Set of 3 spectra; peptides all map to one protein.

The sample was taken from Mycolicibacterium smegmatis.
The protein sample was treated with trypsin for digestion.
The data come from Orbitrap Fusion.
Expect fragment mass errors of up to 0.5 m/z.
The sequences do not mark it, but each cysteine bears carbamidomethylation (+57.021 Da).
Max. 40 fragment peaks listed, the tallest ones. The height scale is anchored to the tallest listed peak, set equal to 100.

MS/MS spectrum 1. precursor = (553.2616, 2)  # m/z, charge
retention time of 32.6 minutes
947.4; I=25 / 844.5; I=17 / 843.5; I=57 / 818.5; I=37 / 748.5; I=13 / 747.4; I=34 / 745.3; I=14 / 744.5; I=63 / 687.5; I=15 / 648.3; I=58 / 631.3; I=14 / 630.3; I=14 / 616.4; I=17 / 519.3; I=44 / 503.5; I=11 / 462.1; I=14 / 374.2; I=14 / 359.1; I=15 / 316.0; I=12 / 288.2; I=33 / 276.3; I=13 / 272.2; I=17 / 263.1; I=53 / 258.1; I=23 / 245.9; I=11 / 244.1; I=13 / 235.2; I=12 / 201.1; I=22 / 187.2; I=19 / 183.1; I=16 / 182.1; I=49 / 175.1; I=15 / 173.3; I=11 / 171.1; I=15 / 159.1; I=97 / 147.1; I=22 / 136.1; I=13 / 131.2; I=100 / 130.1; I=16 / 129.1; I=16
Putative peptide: SAEAVEGWEK
Probability correct: 0.99
Assignments:
y1-18	129.1
a2	131.2
y1	147.1
y2-18	258.1
y2	276.3
b3	288.2
b4	359.1
y6^2	374.2
y3	462.1
y4	519.3
a7	616.4
y5-18	630.3
y5	648.3
y6	747.4
y6 13C	748.5
y7	818.5
y8	947.4

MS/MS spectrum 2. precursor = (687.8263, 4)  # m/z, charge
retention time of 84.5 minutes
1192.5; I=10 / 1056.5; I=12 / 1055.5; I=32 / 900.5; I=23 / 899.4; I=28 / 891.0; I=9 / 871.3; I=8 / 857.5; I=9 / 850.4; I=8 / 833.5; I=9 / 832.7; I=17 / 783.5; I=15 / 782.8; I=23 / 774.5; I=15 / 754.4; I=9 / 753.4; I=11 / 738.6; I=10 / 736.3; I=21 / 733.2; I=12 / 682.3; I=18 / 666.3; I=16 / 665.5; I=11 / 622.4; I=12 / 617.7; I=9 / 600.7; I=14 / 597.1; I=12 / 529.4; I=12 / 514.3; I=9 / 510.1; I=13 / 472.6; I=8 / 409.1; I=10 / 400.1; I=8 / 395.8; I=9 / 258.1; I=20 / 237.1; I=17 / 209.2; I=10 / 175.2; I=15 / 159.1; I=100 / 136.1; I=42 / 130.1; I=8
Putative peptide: HVEAIDAYWVTAAEHGMNASTFTAR
Probability correct: 0.99
Assignments:
imm. Y	136.1
imm. W	159.1
y1	175.2
a2	209.2
b2	237.1
a4	409.1
y6	682.3
b7	736.3
y7	753.4
y15^2	782.8
y8-17	850.4
b8	899.4
y10	1055.5
y10 13C	1056.5
y11	1192.5

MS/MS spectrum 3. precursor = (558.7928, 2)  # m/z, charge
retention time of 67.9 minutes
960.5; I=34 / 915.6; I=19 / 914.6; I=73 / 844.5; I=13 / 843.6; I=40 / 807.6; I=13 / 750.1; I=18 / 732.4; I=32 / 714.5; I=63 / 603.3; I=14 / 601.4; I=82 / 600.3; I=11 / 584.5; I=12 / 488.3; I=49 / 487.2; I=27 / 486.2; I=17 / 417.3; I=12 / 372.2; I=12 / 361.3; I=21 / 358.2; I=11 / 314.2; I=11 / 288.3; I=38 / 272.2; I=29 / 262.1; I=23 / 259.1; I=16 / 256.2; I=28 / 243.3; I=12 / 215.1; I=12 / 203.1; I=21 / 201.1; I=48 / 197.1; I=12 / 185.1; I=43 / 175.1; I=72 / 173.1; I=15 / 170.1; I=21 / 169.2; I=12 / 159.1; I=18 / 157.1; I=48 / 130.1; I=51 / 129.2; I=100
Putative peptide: GVDIEELVDK
Probability correct: 0.99
Assignments:
a2	129.2
b2	157.1
y2	262.1
b3	272.2
y3	361.3
a5	486.2
y5	603.3
y6	732.4
y8	960.5

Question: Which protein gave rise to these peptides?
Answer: citrate synthase (unknown stereospecificity) (MSMEG_5676, A0R421).

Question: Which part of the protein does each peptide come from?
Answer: GVDIEELVDK (36-45), HVEAIDAYWVTAAEHGMNASTFTAR (162-186), SAEAVEGWEK (359-368).

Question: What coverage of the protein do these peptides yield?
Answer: Coverage: 45 of 377 residues, 12%.